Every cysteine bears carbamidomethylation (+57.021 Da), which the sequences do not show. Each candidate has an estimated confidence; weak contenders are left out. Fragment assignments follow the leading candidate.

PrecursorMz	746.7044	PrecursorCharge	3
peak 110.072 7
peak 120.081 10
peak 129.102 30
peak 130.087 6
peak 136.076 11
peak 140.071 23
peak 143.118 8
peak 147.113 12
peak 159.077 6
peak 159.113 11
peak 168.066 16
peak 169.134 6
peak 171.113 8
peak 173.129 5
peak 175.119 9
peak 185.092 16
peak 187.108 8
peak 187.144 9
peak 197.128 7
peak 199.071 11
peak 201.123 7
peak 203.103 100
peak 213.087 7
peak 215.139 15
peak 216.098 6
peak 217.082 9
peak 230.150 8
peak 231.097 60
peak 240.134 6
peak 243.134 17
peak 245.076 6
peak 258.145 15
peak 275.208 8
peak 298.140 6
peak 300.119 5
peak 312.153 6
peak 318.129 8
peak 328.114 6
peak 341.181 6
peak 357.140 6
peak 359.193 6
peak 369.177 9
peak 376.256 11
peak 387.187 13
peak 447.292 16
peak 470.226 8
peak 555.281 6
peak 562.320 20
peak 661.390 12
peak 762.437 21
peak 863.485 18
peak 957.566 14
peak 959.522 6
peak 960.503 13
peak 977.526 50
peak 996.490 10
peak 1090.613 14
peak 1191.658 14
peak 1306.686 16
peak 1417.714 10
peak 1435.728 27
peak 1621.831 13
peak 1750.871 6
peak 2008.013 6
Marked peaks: 147.113 y1, 275.208 y2, 376.256 y3, 447.292 y4, 562.320 y5, 661.390 y6, 762.437 y7, 863.485 y8, 977.526 y9, 1090.613 y10, 1191.658 y11, 1306.686 y12, 1435.728 y13, 1621.831 y15, 1750.871 y16, 2008.013 y19, 231.097 b2, 318.129 b3, 129.102 y1-18, 130.087 y1-17, 959.522 y9-18, 960.503 y9-17, 1417.714 y13-18, 213.087 b2-18, 300.119 b3-18, 357.140 b4-18, 470.226 b5-18, 203.103 a2, 143.118 internal-GL-28, 159.113 internal-SV-28, 171.113 internal-GL, 173.129 internal-TV-28, 187.108 internal-SV, 187.144 internal-TI-28, 197.128 internal-TI-18, 199.071 internal-ES-18, 201.123 internal-TV, 215.139 internal-TI, 216.098 internal-NT, 217.082 internal-ES, 230.150 internal-TK, 240.134 internal-SGL-18, 243.134 internal-LE, 245.076 internal-ED, 258.145 internal-SGL, 387.187 internal-ESGL
Possible peptides:
1) TESGLESVEDTINTTVDATKK (prob. 99%)
Mods: none
Chemical formula: C92H156N24O40
Theoretical neutral mass: 2237.0911 Da
Cleavages seen: 17 of 20
From protein: Perilipin-4 isoform X9 (LOC118268825, A0A9R0E3X9)
Location: 791-811
Taxon: Spodoptera frugiperda

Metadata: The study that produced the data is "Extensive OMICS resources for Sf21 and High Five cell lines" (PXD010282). Species in the dataset: Spodoptera frugiperda and Trichoplusia ni. Cleaved with trypsin. Fragment peaks have been charge-reduced to 1+ wherever their charge could be determined.